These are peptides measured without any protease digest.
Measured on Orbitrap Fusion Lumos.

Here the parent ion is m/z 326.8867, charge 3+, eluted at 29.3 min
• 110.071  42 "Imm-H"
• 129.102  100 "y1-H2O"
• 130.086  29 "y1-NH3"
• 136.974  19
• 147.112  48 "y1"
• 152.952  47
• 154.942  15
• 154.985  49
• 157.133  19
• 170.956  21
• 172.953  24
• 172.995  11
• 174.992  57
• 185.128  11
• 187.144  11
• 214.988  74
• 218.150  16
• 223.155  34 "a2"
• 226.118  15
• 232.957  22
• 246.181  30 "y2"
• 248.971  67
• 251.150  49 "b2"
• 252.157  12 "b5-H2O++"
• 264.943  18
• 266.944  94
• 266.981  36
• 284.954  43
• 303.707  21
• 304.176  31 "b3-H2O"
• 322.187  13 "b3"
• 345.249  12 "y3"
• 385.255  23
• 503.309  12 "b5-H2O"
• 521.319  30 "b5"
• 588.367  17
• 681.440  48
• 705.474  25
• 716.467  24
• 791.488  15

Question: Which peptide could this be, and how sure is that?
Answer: {"HLAKALVVK": "99%"}

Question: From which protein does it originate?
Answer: Torsin-2A (TOR2A, Q5JU69), residues 64 to 72.